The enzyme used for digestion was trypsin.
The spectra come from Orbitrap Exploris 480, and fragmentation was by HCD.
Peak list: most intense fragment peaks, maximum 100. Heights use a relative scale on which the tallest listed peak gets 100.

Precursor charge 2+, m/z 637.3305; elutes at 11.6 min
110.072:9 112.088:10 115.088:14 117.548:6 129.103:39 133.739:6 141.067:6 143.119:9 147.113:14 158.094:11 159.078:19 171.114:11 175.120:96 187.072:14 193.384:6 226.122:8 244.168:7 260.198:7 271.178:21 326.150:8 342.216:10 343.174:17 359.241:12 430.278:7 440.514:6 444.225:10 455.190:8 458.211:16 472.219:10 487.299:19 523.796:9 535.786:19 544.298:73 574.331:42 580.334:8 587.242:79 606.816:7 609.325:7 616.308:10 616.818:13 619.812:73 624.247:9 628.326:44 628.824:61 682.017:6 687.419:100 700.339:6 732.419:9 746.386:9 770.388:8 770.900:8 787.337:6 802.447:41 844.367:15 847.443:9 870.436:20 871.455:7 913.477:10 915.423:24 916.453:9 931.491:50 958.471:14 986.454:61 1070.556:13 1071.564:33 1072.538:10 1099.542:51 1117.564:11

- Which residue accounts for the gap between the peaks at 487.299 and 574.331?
  The distance between the peaks is 87.032, which fits the residue mass of serine (S), 87.032.

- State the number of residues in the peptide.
  12 residues in total.

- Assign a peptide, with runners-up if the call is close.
  GEREDLSGAALR
Conf.: 99%

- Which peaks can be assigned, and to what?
  112.09 -> Imm-R-NH3 | 158.09 -> y1-NH3 | 159.08 -> a2 | 175.12 -> y1 | 187.07 -> b2 | 271.18 -> y2-NH3 | 326.15 -> b3-NH3 | 342.22 -> y3-NH3 | 343.17 -> b3 | 359.24 -> y3 | 430.28 -> y4 | 444.23 -> a4 | 455.19 -> b4-NH3 | 458.21 -> b9++ | 472.22 -> b4 | 487.30 -> y5 | 535.79 -> y10-NH3++ | 544.30 -> y10++ | 574.33 -> y6 | 587.24 -> b5 | 628.33 -> prec-H2O++ | 628.82 -> prec-NH3++ | 687.42 -> y7 | 700.34 -> b6 | 802.45 -> y8 | 913.48 -> y9-H2O | 915.42 -> b9 | 931.49 -> y9 | 986.45 -> b10 | 1070.56 -> y10-NH3 | 1099.54 -> b11